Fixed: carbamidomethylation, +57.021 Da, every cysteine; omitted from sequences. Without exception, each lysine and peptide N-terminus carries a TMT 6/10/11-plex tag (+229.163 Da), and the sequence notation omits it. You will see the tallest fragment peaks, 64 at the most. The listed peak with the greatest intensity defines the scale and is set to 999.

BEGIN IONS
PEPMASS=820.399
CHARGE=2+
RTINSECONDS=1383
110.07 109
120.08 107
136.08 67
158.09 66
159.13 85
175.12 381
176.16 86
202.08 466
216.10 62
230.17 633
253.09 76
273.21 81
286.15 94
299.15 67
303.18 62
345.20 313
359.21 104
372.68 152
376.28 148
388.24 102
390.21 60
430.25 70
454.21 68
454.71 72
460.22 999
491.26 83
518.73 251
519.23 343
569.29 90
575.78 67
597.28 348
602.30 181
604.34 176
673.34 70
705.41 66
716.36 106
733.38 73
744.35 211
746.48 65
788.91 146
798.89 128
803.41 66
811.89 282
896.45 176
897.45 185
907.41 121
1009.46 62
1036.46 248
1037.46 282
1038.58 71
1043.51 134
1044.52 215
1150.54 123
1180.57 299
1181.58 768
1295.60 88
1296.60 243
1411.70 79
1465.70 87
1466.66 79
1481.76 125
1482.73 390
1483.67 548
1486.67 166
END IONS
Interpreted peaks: {"y1 +R": 175.12, "y2 +Q": 303.18, "y3 +S": 390.21, "y4 +T": 491.26, "y5 +I": 604.34, "y6 +E": 733.38, "y7 +Y": 896.45, "y8 +F": 1043.51, "y9 +H": 1180.57, "y10 +D": 1295.60, "b1 +D": 345.20, "b2 +D": 460.22, "b3 +H": 597.28, "b4 +F": 744.35, "b5 +Y": 907.41, "b5++": 454.21, "b6 +E": 1036.46, "b6++": 518.73, "y1-NH3": 158.09, "y2-NH3": 286.15, "y6-NH3": 716.36, "a3": 569.29, "prec-NH3++": 811.89, "int(SQ)": 216.10, "int(DH)": 253.09, "imm. H": 110.07, "imm. F": 120.08, "imm. Y": 136.08, "intact tag": 230.17, "b5++ M+1": 454.71, "y7 M+1": 897.45, "b6 M+1": 1037.46}
Shortlist:
1. DDHFYEITSQR [very high]
Mods: only the fixed ones
Molecular formula: C69[13C]4H107N18[15N]O24
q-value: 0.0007

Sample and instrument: The biological source of the sample is Chryseobacterium sp. P567. Recorded for this sample: strain: WX1; material: cells; time: 24 h; medium: doxycycline degradation medium. Protein cleavage by trypsin. Setup: Orbitrap Exploris 480, HCD.